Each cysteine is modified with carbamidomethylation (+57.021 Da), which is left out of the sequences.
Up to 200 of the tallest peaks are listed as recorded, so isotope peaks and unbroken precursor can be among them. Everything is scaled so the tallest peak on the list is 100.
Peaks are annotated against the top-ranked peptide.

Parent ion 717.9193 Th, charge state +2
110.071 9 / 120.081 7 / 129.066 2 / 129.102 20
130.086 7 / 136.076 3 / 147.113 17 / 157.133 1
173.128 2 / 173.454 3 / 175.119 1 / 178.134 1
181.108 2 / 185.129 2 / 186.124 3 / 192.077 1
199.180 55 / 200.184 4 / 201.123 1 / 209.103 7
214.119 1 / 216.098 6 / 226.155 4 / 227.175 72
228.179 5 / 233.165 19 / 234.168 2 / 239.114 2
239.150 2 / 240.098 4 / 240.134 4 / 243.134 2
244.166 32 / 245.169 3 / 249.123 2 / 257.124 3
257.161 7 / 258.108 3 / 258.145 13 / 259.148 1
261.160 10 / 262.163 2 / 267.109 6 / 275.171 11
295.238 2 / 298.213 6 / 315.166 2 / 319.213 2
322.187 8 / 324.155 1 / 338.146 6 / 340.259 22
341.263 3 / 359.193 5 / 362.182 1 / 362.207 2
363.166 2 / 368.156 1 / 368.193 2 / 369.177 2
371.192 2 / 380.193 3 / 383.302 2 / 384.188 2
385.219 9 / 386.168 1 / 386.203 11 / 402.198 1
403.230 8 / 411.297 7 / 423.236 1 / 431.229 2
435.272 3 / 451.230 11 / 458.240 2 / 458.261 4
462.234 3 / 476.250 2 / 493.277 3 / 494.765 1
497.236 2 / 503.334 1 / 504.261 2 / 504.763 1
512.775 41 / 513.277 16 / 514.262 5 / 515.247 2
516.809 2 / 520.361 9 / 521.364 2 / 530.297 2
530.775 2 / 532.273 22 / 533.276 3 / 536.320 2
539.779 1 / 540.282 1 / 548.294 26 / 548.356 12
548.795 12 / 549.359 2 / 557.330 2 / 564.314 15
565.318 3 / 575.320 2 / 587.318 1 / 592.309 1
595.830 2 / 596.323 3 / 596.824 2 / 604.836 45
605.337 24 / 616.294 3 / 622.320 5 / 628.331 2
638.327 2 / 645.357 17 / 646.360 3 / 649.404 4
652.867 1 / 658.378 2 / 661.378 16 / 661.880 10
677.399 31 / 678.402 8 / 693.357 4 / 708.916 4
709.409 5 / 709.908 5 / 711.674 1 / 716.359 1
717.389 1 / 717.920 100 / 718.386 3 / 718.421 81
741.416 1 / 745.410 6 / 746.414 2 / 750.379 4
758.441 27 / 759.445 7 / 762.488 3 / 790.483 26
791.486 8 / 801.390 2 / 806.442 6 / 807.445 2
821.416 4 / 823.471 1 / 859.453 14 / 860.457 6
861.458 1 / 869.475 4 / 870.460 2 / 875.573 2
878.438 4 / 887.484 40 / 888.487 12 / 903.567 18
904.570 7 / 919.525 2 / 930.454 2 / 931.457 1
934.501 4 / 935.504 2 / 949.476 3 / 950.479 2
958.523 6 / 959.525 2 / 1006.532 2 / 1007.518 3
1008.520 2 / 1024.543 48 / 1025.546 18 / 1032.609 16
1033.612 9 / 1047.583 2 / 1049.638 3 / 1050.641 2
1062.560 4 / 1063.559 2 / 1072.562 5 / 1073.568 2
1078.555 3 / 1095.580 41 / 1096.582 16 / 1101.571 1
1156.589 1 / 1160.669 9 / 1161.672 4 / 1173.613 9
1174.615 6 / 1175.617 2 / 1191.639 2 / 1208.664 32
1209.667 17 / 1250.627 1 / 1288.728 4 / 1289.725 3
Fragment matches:
  110.071 Imm-H
  129.102 y(1)-H2O
  130.086 y(1)-NH3
  147.113 y(1)
  157.133 int IA-CO
  181.108 int AH-CO
  185.129 int IA
  199.180 a(2)
  200.184 a(2) isotope
  209.103 int AH
  227.175 b(2)
  228.179 b(2) isotope
  239.114 int HE-CO
  240.098 int EQ-H2O
  243.134 int EL
  257.124 int QQ
  257.161 y(2)-H2O
  258.108 int EQ
  258.145 y(2)-NH3
  259.148 y(2)-NH3 isotope
  267.109 int HE
  275.171 y(2)
  298.213 int IIA
  322.187 int IAH
  338.146 int AHE
  340.259 b(3)
  341.263 b(3) isotope
  362.182 int HEL-H2O
  368.156 int EQQ-H2O
  371.192 int IEQ
  380.193 int HEL
  383.302 a(4)
  385.219 y(3)-H2O
  386.168 int EQQ
  386.203 y(3)-NH3
  403.230 y(3)
  411.297 b(4)
  435.272 int IIAH
  451.230 int IAHE
  493.277 int HELI
  504.261 y(8)-NH3^2
  504.763 y(8)-NH3^2 isotope
  512.775 y(8)^2
  513.277 y(8)^2 isotope
  514.262 y(4)-H2O
  515.247 y(4)-NH3
  516.809 b(9)^2
  520.361 a(5)
  521.364 a(5) isotope
  532.273 y(4)
  533.276 y(4) isotope
  539.779 y(9)-NH3^2
  540.282 y(9)-NH3^2 isotope
  548.294 y(9)^2
  548.356 b(5)
  548.795 y(9)^2 isotope
  549.359 b(5) isotope
  595.830 y(10)-H2O^2
  596.323 y(10)-NH3^2
  596.824 y(10)-NH3^2 isotope
  604.836 y(10)^2
  605.337 y(10)^2 isotope
  628.331 y(5)-NH3
  645.357 y(5)
  646.360 y(5) isotope
  649.404 a(6)
  652.867 y(11)-NH3^2
  661.378 y(11)^2
  661.880 y(11)^2 isotope
  677.399 b(6)
  678.402 b(6) isotope
  708.916 precursor-H2O^2
  709.409 precursor-NH3^2
  709.908 precursor-NH3^2 isotope
  717.920 precursor^2
  718.421 precursor^2 isotope
  741.416 y(6)-NH3
  758.441 y(6)
  759.445 y(6) isotope
  762.488 a(7)
  790.483 b(7)
  791.486 b(7) isotope
  869.475 y(7)-H2O
  870.460 y(7)-NH3
  875.573 a(8)
  887.484 y(7)
  888.487 y(7) isotope
  903.567 b(8)
  904.570 b(8) isotope
  1006.532 y(8)-H2O
  1007.518 y(8)-NH3
  1008.520 y(8)-NH3 isotope
  1024.543 y(8)
  1025.546 y(8) isotope
  1032.609 b(9)
  1033.612 b(9) isotope
  1078.555 y(9)-NH3
  1095.580 y(9)
  1096.582 y(9) isotope
  1160.669 b(10)
  1161.672 b(10) isotope
  1191.639 y(10)-NH3
  1208.664 y(10)
  1209.667 y(10) isotope
  1288.728 b(11)
  1289.725 b(11) isotope
Interpretation: IIIAHELIEQQK (prob. 99%)
PTMs: none
Theoretical neutral mass: 1433.8242 Da
Mass error: -0.1 ppm
Matched intensity: 80%
Backbone bonds with an ion: 11 of 11
Measured neutral mass: 1433.824 Da
Order taken from the database: none
Likely also present: IFTNVNSTVVDPK/2 at m/z 717.39, with y(2) 244.166, b(2) 261.160, y(3) 359.193, b(3) 362.207, y(4) 458.261, b(4) 476.250, y(5) 557.330, b(5) 575.320, y(6) 658.378, y(7) 745.410, y(8) 859.453, y(9) 958.523, y(10) 1072.562, y(11) 1173.613

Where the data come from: The study's record names Sulfurospirillum multivorans and Sulfurospirillum cavolei NBRC 109482. The proteins were cleaved with trypsin. The instrument in this experiment was Orbitrap Fusion; ions were fragmented by HCD.